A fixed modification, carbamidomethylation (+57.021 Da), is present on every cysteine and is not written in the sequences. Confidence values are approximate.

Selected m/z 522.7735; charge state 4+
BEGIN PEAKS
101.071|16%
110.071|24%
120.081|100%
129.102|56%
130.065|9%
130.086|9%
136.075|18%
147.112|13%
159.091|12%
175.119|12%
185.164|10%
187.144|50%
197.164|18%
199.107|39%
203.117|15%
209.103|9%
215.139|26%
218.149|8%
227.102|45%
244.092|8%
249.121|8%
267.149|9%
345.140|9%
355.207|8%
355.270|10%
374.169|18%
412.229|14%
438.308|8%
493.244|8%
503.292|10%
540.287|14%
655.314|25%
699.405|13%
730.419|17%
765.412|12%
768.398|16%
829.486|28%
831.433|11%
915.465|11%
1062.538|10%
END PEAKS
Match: KILTQDTPEFFIDQGHAK
Probability correct: 99%
Mods: none
Elemental formula: C95H146N24O29
Monoisotopic mass: 2087.0688 Da
Precursor mass error: -1.8 ppm
Cleavages seen: 11 of 17
From protein: BPI fold-containing family B member 1 (BPIFB1, Q8TDL5)
Residues: 339-356
Protein's organism: Homo sapiens
Cleavage: one end was not made by the enzyme
Stretches of unproven order: K1-L3, T4-D6, T7-E9
Interpreted peaks:
m/z 120.08: immonium F
m/z 129.10: y1-H2O+
m/z 655.31: y6+
m/z 110.07: immonium H
m/z 374.17: int(PEF)
m/z 768.40: y7+
m/z 101.07: immonium Q
m/z 540.29: y5+
m/z 412.23: y4+
m/z 699.41: b6+
m/z 147.11: y1+
m/z 915.47: y8+
m/z 1062.54: y9+
m/z 355.27: b3+
m/z 345.14: int(TQD)
m/z 130.09: y1-NH3+
m/z 355.21: y3+
m/z 218.15: y2+
m/z 438.31: b4-H2O+

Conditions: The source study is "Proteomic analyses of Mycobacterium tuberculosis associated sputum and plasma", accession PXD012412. The study covers Mycobacterium tuberculosis and Homo sapiens. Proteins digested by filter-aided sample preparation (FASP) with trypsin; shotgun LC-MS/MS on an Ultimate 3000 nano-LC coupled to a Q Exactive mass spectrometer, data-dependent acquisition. Sample conditions: extract: FASP tryptic digest. Cleavage enzyme: trypsin. Instrument: Q Exactive (fragmentation by HCD).